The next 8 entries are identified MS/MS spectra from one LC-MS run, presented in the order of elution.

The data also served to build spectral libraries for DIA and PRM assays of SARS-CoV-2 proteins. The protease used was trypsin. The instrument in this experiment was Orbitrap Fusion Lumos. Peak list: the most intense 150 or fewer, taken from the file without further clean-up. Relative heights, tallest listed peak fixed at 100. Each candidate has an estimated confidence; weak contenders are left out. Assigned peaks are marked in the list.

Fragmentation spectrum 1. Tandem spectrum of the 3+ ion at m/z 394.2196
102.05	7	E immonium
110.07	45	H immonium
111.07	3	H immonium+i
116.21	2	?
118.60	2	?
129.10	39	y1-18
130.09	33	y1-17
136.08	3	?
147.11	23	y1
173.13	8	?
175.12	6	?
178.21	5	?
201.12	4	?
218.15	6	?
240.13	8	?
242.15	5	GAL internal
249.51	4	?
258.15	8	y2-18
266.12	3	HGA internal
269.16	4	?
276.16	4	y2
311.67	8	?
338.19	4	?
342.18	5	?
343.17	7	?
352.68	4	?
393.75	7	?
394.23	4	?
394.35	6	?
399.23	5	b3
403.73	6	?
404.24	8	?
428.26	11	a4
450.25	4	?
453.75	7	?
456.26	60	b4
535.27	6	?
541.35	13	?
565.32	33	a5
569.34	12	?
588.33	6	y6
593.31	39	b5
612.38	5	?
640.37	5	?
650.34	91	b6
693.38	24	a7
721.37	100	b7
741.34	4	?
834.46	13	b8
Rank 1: RELGHGALAEK (very strong, 99%)

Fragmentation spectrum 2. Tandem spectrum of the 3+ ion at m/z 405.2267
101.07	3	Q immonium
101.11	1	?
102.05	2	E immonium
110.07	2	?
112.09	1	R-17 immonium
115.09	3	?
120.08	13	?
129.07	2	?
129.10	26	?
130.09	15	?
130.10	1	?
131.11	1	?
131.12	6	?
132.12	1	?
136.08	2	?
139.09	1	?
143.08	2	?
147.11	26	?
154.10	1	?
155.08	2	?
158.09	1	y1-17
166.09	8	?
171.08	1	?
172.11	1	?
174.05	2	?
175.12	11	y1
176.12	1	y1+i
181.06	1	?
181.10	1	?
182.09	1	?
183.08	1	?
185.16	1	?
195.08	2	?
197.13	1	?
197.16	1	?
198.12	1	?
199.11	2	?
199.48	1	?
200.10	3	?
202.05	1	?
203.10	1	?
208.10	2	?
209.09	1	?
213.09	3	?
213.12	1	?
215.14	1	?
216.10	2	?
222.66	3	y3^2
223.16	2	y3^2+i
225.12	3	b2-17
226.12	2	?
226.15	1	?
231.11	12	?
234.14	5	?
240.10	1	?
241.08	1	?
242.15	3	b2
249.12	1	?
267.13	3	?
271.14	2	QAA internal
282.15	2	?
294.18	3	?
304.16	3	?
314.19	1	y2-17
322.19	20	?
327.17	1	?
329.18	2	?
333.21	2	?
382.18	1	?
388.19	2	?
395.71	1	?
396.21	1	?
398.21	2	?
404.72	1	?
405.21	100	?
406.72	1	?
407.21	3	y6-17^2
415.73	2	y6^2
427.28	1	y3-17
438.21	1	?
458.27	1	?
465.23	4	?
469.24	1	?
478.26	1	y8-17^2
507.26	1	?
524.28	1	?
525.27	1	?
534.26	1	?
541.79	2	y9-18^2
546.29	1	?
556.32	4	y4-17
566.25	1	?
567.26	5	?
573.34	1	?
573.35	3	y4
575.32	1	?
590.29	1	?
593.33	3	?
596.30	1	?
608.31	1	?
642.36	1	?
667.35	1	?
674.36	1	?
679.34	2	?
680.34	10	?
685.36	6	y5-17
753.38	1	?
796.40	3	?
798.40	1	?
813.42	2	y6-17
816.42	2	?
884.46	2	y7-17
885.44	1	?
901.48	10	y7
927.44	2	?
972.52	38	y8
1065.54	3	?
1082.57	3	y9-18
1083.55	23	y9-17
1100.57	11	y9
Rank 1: LQAAQEELRR (very strong, 99%)

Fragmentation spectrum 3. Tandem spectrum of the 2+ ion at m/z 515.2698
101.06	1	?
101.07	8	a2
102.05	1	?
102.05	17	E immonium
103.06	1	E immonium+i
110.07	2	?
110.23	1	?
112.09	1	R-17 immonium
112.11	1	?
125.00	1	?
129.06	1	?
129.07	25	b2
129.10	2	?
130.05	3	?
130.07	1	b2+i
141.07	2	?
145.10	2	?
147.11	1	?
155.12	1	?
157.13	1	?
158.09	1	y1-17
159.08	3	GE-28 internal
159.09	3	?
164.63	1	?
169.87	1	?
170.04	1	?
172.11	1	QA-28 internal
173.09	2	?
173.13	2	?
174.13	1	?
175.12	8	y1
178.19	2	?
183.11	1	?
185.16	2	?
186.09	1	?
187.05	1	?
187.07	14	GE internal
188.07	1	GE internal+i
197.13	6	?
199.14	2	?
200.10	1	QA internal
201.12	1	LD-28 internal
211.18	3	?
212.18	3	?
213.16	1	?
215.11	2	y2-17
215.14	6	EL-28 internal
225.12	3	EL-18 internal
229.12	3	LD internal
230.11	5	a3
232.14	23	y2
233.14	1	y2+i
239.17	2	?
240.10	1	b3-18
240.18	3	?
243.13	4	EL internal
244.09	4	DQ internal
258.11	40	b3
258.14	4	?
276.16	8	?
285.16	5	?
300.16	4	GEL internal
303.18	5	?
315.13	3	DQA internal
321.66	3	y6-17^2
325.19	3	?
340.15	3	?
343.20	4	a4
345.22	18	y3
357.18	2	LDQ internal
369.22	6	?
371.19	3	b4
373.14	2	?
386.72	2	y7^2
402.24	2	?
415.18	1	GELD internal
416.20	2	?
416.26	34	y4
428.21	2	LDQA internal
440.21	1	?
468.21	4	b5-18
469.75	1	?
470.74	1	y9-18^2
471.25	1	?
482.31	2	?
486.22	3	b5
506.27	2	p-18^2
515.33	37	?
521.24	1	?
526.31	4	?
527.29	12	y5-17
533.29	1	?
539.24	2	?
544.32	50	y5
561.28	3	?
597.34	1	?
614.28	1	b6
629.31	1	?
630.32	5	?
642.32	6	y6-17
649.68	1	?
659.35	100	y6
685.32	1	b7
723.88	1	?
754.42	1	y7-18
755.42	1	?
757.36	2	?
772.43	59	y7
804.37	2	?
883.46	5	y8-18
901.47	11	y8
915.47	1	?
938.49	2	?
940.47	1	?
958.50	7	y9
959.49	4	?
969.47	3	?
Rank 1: AGELDQALGR (strong, 90%)

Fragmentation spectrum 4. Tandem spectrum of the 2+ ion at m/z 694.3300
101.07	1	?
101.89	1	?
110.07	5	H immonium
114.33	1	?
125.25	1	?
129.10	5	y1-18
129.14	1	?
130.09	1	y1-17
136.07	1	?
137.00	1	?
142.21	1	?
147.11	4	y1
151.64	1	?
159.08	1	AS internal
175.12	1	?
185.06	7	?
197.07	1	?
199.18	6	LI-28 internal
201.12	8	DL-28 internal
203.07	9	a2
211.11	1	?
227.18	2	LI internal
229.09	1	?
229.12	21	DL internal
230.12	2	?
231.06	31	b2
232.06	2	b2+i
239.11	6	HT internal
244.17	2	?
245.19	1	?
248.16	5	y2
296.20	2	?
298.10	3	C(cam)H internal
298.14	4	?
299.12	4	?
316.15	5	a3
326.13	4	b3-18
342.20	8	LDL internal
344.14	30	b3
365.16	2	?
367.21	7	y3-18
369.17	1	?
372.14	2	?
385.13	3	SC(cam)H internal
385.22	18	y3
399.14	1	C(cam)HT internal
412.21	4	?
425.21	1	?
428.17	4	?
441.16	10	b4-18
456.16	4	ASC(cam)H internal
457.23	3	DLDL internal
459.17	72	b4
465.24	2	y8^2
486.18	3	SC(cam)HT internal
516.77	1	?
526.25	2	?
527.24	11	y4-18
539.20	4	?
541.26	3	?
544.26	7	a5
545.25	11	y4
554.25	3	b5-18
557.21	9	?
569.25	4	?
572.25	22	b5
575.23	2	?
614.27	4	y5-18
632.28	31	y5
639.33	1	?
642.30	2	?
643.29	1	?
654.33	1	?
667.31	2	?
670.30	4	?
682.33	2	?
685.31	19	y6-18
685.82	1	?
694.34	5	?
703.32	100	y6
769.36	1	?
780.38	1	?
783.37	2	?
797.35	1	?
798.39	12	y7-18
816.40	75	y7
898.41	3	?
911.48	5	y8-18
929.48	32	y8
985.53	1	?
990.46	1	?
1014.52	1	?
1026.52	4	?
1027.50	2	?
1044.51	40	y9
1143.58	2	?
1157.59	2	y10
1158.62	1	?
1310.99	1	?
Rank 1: DDLDLIASC(cam)HTK (very strong, 99%)

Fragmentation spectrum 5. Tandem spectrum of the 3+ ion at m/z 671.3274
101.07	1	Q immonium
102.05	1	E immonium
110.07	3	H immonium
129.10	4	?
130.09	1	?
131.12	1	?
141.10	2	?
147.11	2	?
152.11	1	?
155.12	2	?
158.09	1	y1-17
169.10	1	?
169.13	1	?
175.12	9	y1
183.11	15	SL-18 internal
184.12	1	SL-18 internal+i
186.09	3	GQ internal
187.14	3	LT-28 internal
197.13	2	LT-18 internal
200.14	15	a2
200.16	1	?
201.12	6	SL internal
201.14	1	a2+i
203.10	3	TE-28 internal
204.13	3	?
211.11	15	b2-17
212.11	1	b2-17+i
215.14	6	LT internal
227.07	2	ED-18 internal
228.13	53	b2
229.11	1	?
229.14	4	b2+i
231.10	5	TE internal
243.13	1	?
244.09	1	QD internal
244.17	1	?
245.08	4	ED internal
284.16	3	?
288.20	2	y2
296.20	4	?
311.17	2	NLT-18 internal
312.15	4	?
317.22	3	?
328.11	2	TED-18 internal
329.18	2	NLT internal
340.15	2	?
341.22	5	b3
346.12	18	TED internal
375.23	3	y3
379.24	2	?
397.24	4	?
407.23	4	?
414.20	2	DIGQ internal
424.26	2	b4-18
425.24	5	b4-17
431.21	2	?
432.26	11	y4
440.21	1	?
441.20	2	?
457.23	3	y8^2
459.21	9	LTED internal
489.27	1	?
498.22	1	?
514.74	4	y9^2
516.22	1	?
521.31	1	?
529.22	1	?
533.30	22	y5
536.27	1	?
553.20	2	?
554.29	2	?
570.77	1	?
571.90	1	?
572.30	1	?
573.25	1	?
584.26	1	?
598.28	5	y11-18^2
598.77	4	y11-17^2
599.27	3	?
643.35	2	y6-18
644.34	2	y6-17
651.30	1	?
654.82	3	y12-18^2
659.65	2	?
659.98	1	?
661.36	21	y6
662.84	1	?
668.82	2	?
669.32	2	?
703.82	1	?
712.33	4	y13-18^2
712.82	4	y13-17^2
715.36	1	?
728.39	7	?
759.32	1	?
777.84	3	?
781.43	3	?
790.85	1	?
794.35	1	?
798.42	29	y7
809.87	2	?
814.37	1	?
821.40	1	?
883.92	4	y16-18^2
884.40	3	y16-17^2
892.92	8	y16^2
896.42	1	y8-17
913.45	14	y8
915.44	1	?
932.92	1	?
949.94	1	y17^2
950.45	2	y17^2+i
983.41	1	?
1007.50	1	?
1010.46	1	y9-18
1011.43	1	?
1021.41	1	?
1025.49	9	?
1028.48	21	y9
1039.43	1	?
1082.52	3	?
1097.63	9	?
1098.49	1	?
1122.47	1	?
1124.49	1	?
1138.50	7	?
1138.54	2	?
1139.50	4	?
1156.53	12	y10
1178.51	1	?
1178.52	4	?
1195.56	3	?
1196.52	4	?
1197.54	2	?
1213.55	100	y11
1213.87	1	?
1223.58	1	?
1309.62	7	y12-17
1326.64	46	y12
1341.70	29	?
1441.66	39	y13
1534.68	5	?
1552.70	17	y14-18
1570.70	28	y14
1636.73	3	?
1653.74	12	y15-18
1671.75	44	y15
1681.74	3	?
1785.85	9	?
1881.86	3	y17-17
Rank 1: LNLTEDIGQDDHQTGSLR (very strong, 99%)

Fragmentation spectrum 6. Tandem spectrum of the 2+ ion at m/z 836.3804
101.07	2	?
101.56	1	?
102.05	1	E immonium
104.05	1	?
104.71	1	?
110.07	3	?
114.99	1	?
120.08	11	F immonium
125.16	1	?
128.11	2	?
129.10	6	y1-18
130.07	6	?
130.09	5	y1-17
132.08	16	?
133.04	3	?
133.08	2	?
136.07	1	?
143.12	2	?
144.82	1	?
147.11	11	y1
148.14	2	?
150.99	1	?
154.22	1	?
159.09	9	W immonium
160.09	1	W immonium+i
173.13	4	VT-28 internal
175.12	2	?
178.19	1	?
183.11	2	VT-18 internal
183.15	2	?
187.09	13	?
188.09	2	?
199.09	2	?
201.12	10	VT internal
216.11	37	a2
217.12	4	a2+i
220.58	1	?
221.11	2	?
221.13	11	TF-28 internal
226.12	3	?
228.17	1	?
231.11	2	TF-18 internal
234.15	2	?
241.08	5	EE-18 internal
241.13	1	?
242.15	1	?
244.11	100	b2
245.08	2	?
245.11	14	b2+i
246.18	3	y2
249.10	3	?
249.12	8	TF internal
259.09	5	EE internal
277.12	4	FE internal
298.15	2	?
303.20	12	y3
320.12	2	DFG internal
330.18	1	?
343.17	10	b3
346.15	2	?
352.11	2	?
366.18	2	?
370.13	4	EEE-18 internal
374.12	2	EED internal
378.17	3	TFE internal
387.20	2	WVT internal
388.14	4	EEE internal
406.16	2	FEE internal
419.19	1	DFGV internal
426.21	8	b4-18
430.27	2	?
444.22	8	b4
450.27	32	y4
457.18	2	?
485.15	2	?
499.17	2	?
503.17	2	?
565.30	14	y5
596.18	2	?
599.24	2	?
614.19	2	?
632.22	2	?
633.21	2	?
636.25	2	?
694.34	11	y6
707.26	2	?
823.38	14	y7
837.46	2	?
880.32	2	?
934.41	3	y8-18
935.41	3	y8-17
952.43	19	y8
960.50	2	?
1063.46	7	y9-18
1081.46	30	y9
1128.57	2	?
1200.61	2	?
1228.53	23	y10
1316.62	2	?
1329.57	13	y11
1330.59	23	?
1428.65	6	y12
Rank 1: GWVTFEEEEDFGVK (very strong, 99%)

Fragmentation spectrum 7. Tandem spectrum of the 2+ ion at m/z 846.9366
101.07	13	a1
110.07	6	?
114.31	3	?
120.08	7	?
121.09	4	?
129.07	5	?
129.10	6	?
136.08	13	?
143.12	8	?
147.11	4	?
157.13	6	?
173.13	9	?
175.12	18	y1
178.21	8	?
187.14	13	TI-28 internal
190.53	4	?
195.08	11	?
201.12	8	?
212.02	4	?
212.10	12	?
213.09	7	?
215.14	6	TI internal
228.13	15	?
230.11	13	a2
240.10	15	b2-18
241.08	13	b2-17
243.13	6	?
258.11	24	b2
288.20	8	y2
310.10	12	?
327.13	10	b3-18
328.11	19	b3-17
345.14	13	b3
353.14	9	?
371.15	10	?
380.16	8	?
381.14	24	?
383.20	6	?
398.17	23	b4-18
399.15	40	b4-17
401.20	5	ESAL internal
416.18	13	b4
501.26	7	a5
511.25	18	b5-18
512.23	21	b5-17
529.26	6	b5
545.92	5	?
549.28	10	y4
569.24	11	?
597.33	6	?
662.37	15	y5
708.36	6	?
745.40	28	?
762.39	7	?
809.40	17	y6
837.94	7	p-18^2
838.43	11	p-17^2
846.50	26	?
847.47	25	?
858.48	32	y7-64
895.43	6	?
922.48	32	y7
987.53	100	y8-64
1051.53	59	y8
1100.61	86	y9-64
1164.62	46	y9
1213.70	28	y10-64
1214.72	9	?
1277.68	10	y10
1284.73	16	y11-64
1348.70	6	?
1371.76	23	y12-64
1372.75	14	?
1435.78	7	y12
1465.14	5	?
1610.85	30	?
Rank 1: QESALIEIM(ox)LC(cam)TIR (very strong, 99%)

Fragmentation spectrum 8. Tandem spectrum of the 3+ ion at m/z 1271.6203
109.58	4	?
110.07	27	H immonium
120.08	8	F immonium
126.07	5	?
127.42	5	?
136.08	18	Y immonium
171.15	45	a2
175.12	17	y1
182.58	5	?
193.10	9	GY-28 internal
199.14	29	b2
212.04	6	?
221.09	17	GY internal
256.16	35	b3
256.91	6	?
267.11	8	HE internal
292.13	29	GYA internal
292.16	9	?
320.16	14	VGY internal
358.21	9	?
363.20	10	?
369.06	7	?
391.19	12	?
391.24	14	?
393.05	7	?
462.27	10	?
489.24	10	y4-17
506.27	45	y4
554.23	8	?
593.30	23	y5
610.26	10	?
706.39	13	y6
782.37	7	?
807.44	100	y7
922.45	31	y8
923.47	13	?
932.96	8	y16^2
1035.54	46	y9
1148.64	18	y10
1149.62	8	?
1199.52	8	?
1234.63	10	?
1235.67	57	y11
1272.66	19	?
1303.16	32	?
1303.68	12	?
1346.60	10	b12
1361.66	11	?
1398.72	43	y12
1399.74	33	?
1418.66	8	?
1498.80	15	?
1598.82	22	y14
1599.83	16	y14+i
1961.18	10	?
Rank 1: VVGYAFDQVDDHLQTPYHETVYSLLDTLSPAYR (strong, 90%)